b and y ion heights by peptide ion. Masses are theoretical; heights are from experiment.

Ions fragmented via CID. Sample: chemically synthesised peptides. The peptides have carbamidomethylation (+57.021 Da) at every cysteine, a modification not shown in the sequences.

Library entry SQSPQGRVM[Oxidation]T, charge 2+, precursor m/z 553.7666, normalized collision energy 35
<peaks>
216.0979  44.4 b2
267.1009  15.6 y2
303.1299  26.7 b3
366.1693  13.3 y3
402.7053  35.5 y7++
420.7198  4.4 b8++
446.2213  44.4 y8++
494.2375  100.0 b9++
510.2506  11.1 y9++
522.2704  31.1 y4
528.2413  6.7 b5
579.2919  15.6 y5
585.2627  2.2 b6
707.3505  4.4 y6
741.3638  22.2 b7
804.4033  80.0 y7
840.4323  33.3 b8
891.4353  66.7 y8
</peaks>

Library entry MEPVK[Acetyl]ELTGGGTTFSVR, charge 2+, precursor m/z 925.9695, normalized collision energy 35
<peaks>
361.2194  7.0 y3
457.2115  1.0 b4
508.2878  6.0 y4
609.3355  11.0 y5
627.3171  6.0 b5
697.8674  3.0 y13++
710.3832  8.0 y6
756.3597  8.0 b6
767.4046  10.0 y7
795.9279  100.0 y15++
824.4261  18.0 y8
860.4492  2.0 y16++
869.4437  14.0 b7
881.4476  38.0 y9
970.4914  14.0 b8
982.4952  24.0 y10
1027.5128  8.0 b9
1084.5343  6.0 b10
1095.5793  13.0 y11
1141.5558  4.0 b11
1224.6219  18.0 y12
1242.6035  4.0 b12
1343.6511  3.0 b13
1394.7274  8.0 y13
1490.7196  5.0 b14
1577.7516  1.0 b15
1590.8486  4.0 y15
1676.8199  2.0 b16
</peaks>

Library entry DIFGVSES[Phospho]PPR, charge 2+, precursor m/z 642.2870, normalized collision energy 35
<peaks>
229.1183  6.0 b2
272.1717  4.0 y2
369.2245  32.0 y3
376.1867  7.0 b3
426.1866  2.0 y7++
433.2082  22.0 b4
454.6973  11.0 y8++
528.2315  76.0 y9++
532.2766  52.0 b5
536.2228  24.0 y4
584.7736  12.0 y10++
619.3086  27.0 b6
665.2654  13.0 y5
748.3512  8.0 b7
752.2975  100.0 y6
851.3658  11.0 y7
908.3873  27.0 y8
915.3495  7.0 b8
1055.4558  10.0 y9
1109.4551  1.0 b10
</peaks>

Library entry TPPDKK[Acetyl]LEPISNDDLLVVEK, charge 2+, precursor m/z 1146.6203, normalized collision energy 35
<peaks>
375.2238  6.0 y3
474.2922  5.0 y4
539.2824  4.0 b5
587.3763  5.0 y5
622.8403  2.0 y11++
624.8453  3.0 b11++
700.4603  13.0 y6
709.3879  8.0 b6
735.8879  2.0 y13++
739.3803  1.0 b13++
796.8937  1.0 b14++
815.4873  12.0 y7
822.4720  13.0 b7
909.9778  4.0 b16++
930.5142  3.0 y8
941.5302  25.0 y16++
951.5146  69.0 b8
959.5120  5.0 b17++
999.0437  2.0 y17++
1009.0463  4.0 b18++
1044.5571  3.0 y9
1047.5701  32.0 y18++
1048.5674  15.0 b9
1073.5675  6.0 b19++
1096.0964  11.0 y19++
1131.5892  13.0 y10
1161.6514  8.0 b10
1244.6732  3.0 y11
1248.6835  4.0 b11
1341.7261  100.0 y12
1362.7263  3.0 b12
1470.7687  23.0 y13
1477.7533  13.0 b13
1583.8527  21.0 y14
1592.7803  12.0 b14
1705.8643  4.0 b15
1753.9583  13.0 y15
1818.9484  11.0 b16
1882.0532  2.0 y16
1918.0168  10.0 b17
1997.0801  5.0 y17
</peaks>

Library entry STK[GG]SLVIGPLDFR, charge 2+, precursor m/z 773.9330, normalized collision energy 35
<peaks>
322.1874  17.0 y2
431.2249  6.0 b3
437.2143  2.0 y3
499.2875  1.0 b9++
515.3082  2.0 y9++
518.2569  4.0 b4
558.8242  1.0 y10++
613.3430  5.0 b11++
631.3409  14.0 b5
647.3511  22.0 y5
679.8932  13.0 y11++
686.8772  3.0 b12++
704.3726  100.0 y6
730.4094  32.0 b6
817.4567  53.0 y7
843.4935  61.0 b7
900.5149  16.0 b8
916.5251  29.0 y8
997.5677  1.0 b9
1029.6091  8.0 y9
1110.6517  4.0 b10
1116.6411  14.0 y10
1225.6787  11.0 b11
1372.7471  2.0 b12
</peaks>

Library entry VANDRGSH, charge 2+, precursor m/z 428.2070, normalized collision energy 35
<peaks>
156.0768  56.0 y1
171.1128  15.0 b2
228.6193  2.0 y4++
243.1088  5.0 y2
278.6455  1.0 b5++
285.1557  5.0 b3
286.1328  1.0 y5++
300.1302  9.0 y3
343.1543  52.0 y6++
350.6723  68.0 b7++
378.6728  100.0 y7++
400.1827  34.0 b4
456.2314  45.0 y4
556.2838  17.0 b5
571.2583  15.0 y5
613.3052  7.0 b6
685.3012  65.0 y6
700.3373  60.0 b7
756.3383  15.0 y7
</peaks>